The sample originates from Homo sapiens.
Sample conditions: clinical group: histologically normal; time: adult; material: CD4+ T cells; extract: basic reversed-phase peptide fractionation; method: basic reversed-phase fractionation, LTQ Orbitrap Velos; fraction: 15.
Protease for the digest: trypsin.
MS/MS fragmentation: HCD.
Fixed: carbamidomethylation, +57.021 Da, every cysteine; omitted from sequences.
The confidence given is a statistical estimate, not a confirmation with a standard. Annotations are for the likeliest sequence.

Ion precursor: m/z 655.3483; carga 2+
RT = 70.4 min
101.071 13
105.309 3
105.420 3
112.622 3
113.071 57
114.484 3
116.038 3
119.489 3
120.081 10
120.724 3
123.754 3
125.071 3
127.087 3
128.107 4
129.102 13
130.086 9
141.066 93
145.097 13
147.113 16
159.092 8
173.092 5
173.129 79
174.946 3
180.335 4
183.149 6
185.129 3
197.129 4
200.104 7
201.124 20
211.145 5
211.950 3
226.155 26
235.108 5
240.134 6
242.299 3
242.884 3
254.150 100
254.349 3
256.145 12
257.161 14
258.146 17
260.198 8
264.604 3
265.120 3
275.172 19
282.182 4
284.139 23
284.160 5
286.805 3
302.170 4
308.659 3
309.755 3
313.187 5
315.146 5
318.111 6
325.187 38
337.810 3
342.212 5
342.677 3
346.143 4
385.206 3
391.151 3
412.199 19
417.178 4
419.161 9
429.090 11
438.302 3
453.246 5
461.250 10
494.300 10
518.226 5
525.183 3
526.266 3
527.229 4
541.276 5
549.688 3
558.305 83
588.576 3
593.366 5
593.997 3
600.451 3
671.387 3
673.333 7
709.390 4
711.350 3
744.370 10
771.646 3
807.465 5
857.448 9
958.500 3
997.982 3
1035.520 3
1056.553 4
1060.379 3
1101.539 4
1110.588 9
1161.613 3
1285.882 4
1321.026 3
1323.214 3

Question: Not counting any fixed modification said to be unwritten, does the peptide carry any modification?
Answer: Yes, the following: carbamylation on the N-terminus.

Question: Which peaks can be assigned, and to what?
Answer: {"imm. Q": 101.071, "a1": 113.071, "y1-H2O": 129.102, "y1-NH3": 130.086, "b1": 141.066, "y1": 147.113, "imm. W": 159.092, "internal LA": 185.129, "internal AQ": 200.104, "a2": 226.155, "b2": 254.150, "internal PW-CO": 256.145, "y2-H2O": 257.161, "y2-NH3": 258.146, "y2": 275.172, "internal PW": 284.139, "internal LAQ": 313.187, "internal WQ": 315.146, "b3": 325.187, "internal PWQ": 412.199, "b4": 453.246, "y3": 461.250, "internal DPWQ": 527.229, "y4-NH3": 541.276, "y4": 558.305, "y5": 673.333, "y6": 744.370, "y7": 857.448, "b9": 1035.520, "y9": 1056.553}

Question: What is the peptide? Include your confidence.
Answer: [Carbamyl]-PLAQLADPWQK
Probability correct: 0.99

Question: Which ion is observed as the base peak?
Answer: m/z 254.150 is b2: the first 2 residues (PL), charge 1+.

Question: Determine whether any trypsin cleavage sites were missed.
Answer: Zero.

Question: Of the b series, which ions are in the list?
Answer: b1, b2, b3, b4 and b9.